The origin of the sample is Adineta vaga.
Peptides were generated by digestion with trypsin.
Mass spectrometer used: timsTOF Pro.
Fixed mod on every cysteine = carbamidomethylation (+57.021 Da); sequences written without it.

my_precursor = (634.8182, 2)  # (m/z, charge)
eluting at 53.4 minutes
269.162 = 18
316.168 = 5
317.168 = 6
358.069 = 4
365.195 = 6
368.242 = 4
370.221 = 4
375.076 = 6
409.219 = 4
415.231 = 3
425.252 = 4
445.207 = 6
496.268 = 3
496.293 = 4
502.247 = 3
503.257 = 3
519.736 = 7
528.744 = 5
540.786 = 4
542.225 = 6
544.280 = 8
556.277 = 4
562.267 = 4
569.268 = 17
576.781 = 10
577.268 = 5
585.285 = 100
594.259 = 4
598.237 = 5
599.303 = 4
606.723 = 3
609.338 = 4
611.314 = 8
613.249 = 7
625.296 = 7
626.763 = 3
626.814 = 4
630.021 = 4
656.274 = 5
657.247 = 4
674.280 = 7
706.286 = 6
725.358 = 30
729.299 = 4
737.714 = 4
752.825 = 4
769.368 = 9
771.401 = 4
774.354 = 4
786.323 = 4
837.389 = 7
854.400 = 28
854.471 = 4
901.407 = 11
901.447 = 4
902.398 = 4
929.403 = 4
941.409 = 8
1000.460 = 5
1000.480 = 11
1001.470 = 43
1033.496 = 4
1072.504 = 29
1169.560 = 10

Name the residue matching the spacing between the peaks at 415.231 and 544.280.
The peaks are 129.049 apart, matching glutamate (E) with residue mass 129.043.

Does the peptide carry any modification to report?
No reportable modification.

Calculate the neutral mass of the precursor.
1267.622 Da; that is (m/z − 1.00728) times 2.

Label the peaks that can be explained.
269.162 y2, 316.168 internal PAF, 365.195 internal AGVH, 415.231 b4, 425.252 y4, 445.207 internal PAFE, 496.293 y5, 544.280 b5, 569.268 b11^2+, 576.781 y11-NH3^2+, 585.285 y11^2+, 611.314 y6, 674.280 internal PAFEND, 725.358 y7, 837.389 y8-NH3, 854.400 y8, 901.407 b9, 1000.480 b10, 1001.470 y9, 1072.504 y10, 1169.560 y11

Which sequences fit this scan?
VPAFENDAGVHL
Conf.: 99%

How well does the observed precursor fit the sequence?
Using the theoretical m/z of 634.8171, one obtains an error of +1.7 ppm.

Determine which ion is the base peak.
m/z 585.285 is labelled y11^2+, which refers to the last 11 residues (PAFENDAGVHL), charge 2+.

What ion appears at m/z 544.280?
Peak m/z 544.280 -> b5: the first 5 residues (VPAFE), charge 1+.